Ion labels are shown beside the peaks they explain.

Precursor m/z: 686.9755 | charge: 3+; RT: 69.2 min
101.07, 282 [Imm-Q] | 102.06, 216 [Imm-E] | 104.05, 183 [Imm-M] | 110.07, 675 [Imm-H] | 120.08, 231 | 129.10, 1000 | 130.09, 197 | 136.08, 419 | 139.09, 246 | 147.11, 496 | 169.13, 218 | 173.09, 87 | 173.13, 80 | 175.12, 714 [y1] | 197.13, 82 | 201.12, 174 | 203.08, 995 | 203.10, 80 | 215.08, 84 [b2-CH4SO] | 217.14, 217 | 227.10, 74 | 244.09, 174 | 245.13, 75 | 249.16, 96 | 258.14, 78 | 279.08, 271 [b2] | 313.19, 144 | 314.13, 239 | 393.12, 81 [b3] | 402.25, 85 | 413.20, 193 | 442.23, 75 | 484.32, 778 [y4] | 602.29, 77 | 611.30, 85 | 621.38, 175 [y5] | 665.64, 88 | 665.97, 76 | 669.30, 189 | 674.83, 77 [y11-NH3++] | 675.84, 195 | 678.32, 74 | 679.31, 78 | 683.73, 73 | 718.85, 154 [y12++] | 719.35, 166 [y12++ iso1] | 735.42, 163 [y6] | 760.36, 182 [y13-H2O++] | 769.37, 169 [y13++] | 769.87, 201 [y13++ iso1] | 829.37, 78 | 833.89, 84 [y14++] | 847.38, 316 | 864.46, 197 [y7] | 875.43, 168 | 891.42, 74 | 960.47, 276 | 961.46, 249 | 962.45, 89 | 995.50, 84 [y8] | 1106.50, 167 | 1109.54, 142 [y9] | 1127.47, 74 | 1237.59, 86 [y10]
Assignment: M[Oxidation]MNETAQQNMENHPVIR, probability 0.50; else MM[Oxidation]NETAQQNMENHPVIR, probability 0.45
Organism: Homo sapiens

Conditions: Sample source (organism): Homo sapiens. The sample: strain: primary erythroid progenitor (CFU-E) cells; material: whole cell lysate; clinical group: healthy donor; treatment: unstimulated, growth factor deprived; method: label-free LC-MS/MS, Q Exactive. The spectra were recorded with HCD fragmentation.